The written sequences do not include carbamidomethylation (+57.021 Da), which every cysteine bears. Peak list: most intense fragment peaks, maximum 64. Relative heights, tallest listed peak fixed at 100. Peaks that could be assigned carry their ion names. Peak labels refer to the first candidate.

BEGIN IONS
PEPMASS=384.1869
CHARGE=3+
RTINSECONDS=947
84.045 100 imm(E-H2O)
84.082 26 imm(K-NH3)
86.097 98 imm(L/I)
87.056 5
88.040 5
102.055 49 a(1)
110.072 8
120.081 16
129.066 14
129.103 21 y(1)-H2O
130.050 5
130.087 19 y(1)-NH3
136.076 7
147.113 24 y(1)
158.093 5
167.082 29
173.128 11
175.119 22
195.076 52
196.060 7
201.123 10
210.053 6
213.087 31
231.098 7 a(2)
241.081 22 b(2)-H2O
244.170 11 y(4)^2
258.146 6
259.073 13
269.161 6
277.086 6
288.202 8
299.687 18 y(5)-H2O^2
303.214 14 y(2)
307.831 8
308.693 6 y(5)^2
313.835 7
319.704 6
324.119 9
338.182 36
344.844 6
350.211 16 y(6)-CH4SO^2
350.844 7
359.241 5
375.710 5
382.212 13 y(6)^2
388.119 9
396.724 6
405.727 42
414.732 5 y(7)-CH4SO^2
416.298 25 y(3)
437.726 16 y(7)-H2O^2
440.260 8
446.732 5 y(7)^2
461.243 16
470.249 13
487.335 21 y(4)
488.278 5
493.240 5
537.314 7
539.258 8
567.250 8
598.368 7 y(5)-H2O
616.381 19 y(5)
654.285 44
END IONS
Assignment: EEEM[Oxidation]EALRK (confidence 99%)
Calculated monoisotopic mass: 1149.5336 Da
Error: +4.6 ppm
Share of listed intensity explained: 51%
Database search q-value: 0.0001
Protein match: Paramyosin (unc-15, P10567)
Species: Caenorhabditis elegans

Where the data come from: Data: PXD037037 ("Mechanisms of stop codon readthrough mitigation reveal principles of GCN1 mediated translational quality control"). The study covers Caenorhabditis elegans and Homo sapiens. Protein digestion was performed with trypsin. How were the spectra acquired? On Q Exactive HF, using HCD.